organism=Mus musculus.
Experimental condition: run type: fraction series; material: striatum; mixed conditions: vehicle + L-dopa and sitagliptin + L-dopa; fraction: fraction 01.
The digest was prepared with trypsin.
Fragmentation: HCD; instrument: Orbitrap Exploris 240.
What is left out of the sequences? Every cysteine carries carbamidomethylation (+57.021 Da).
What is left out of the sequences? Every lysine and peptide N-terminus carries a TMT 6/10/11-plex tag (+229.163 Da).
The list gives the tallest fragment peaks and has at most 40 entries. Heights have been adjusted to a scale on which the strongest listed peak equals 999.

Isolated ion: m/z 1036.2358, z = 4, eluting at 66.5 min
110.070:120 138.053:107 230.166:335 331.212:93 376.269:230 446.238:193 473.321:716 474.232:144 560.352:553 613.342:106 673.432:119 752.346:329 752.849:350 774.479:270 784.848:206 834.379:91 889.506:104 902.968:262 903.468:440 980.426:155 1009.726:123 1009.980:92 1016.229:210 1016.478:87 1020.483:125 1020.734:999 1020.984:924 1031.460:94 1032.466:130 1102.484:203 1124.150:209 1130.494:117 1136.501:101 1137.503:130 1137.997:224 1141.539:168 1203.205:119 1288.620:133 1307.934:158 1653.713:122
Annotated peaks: 230.166: intact tag | 331.212: a1 | 376.269: y1 | 446.238: a2 | 473.321: y2 | 474.232: b2 | 560.352: y3 | 673.432: y4 | 774.479: y5 | 889.506: y6 | 902.968: y15++ | 903.468: y15++ M+1
Candidates, best first:
  EDM(ox)TRSTELGSDYYELSDSRGSAQESLDTISPK (prob. 90%)
Modifications: oxidation on M3
Precursor error: -13.2 ppm
Matched intensity: 37%
Cleavages seen: 8 of 32
From protein: Microtubule-associated protein 2 (Map2, P20357)
Position in protein: 578-610